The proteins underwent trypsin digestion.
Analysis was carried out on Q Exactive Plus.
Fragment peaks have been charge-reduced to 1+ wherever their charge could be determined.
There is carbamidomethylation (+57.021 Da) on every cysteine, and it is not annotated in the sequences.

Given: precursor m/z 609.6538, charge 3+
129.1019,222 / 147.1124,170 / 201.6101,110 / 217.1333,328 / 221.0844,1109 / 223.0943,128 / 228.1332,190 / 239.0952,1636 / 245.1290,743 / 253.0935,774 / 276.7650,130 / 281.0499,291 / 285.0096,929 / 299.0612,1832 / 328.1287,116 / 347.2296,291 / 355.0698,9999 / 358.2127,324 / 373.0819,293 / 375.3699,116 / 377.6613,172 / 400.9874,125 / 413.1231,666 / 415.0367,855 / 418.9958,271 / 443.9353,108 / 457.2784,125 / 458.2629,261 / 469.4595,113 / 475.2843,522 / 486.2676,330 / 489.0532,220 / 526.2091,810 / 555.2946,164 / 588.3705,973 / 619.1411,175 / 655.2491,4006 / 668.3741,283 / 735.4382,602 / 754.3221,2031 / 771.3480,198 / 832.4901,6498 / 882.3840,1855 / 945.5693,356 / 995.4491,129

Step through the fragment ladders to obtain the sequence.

Precursor record: m/z 609.6538 | charge 3+ | neutral mass 1825.940 Da.

y ladder (C-terminus first), start = water + proton (19.018):
y1 147.1124: +128.0946 = K
y3 347.2296: +200.1172 = a gap consistent with L/I + S, or T + V
y4 475.2843: +128.0547 = Q
y5 588.3705: +113.0862 = L/I
y6 735.4382: +147.0677 = F
y7 832.4901: +97.0519 = P
y8 945.5693: +113.0792 = L/I
Delta mass, final y ion to intact peptide (MH+): 881.38 = unidentified residues

b ions read from the N-terminal end; the starting point is a proton (1.007):
b2 253.0935: +252.0862 = a gap consistent with D + H
b3 413.1231: +160.0296 = C(+57.02)
b4 526.2091: +113.0860 = L/I
b5 655.2491: +129.0400 = E
b6 754.3221: +99.0730 = V
b7 882.3840: +128.0619 = Q
b8 995.4491: +113.0651 = L/I

What the steps support is {252.0862}CLEVQLPFLQ{200.1172}K; they leave the rest open. Read L as L or I.

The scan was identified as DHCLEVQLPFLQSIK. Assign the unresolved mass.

DH weighs 252.086, for the gap of 252.0862.
SI weighs 200.116, for the gap of 200.1172.
Calculated mass 1825.940 Da; observed 1825.940 Da.

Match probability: 0.99
Assignments: 129.1019: y1-H2O, 147.1124: y1, 217.1333: PF-CO internal, 228.1332: VQ internal, 245.1290: PF internal, 253.0935: b2, 328.1287: b5++, 347.2296: y3, 358.2127: LPF internal, 377.6613: b6++, 413.1231: b3, 457.2784: y4-H2O, 458.2629: y4-NH3, 475.2843: y4, 486.2676: QLPF internal, 526.2091: b4, 588.3705: y5, 655.2491: b5, 735.4382: y6, 754.3221: b6, 832.4901: y7, 882.3840: b7, 945.5693: y8, 995.4491: b8